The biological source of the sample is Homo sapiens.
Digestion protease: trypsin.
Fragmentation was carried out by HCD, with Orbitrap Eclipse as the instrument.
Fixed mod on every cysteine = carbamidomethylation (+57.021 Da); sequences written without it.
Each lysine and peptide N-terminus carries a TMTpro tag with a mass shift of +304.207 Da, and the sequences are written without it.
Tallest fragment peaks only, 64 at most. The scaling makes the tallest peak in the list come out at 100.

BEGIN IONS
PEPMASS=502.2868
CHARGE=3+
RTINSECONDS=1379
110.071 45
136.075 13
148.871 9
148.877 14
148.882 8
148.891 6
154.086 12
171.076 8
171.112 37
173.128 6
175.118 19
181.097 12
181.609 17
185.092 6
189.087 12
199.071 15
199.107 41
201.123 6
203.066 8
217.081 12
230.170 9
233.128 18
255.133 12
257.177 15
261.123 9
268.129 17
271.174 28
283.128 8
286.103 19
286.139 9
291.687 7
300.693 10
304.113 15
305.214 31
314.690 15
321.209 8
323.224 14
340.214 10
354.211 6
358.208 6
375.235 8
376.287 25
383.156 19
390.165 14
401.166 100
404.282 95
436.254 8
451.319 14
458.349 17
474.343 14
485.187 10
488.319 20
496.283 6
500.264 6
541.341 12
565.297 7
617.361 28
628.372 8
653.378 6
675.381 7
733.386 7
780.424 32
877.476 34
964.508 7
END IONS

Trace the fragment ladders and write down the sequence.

The precursor is at m/z 502.2868, its charge is 3+, and its neutral mass is 1503.839 Da.

We read the y series from the C-terminus, starting from water plus a proton (19.018):
y1 175.118: +156.100 = R
y3 375.235: +200.117 = a gap that fits L/I + S, or T + V (order open)
y4 488.319: +113.084 = L/I
y5 617.361: +129.042 = E
y6 780.424: +163.063 = Y
y7 877.476: +97.052 = P
y8 964.508: +87.032 = S
The last y ion falls 540.34 short of MH+, which corresponds to a gap that fits H + V, after taking off the terminal +304.21 (order open)

Stepping through the b ions from the N-terminus, beginning from a proton (1.007):
b1 404.282: +403.275 = V with the terminal +304.21
b2 541.341: +137.059 = H
b3 628.372: +87.031 = S

So far the sequence reads VHSPYEL[200.117]R, with masses in place of the unread parts. Each L may be isoleucine.

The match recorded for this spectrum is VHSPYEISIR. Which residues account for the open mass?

SI weighs 200.116, for the gap of 200.117.
Total: 1503.837 Da calculated, 1503.839 Da from the precursor.

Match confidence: 99%
Annotated peaks: Imm-H = 110.071; Imm-Y = 136.075; y1 = 175.118; b2++ = 271.174; whole tag = 305.214; b3++ = 314.690; b4-H2O++ = 354.211; y3-NH3 = 358.208; y3 = 375.235; a1 = 376.287; PYE internal = 390.165; b1 = 404.282; y4 = 488.319; prec-H2O+++ = 496.283; b6-H2O++ = 500.264; b2 = 541.341; y5 = 617.361; b3 = 628.372; y6 = 780.424; y7 = 877.476; y8 = 964.508